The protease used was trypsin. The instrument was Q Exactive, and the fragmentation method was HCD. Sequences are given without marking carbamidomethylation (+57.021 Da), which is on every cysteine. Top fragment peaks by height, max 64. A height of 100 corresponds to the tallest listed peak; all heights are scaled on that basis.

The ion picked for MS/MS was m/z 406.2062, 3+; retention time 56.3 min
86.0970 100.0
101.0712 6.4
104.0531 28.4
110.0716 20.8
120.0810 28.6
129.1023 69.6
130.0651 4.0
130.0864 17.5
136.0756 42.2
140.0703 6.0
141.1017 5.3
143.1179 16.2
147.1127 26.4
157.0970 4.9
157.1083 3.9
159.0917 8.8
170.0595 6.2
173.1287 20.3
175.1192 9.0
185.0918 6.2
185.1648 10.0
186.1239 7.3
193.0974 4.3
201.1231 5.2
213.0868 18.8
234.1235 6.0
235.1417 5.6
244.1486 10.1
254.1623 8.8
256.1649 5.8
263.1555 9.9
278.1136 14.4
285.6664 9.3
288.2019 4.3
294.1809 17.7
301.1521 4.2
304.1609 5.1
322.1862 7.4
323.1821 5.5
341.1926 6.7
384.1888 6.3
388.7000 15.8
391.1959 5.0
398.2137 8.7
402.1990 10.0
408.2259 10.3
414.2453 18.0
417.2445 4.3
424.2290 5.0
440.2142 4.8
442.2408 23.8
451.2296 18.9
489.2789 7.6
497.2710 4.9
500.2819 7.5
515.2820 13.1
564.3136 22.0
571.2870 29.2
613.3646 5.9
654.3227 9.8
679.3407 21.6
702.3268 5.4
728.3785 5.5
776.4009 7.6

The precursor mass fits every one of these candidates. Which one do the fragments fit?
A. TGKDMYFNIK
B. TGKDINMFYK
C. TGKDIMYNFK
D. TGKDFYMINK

C fits best. Matched b and y ions stand at 2 for A, 4 for B, 7 for C and 2 for D.

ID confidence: high, 99%
Annotation: immonium L/I at 86.0970 | immonium M at 104.0531 | immonium F at 120.0810 | y1-H2O at 129.1023 | y1-NH3 at 130.0864 | immonium Y at 136.0756 | y1 at 147.1127 | y2 at 294.1809 | internal-GKD at 301.1521 | b4-H2O at 384.1888 | y3-NH3 at 391.1959 | b4 at 402.1990 | y3 at 408.2259 | b5-H2O at 497.2710 | b5 at 515.2820 | y4 at 571.2870 | y5 at 702.3268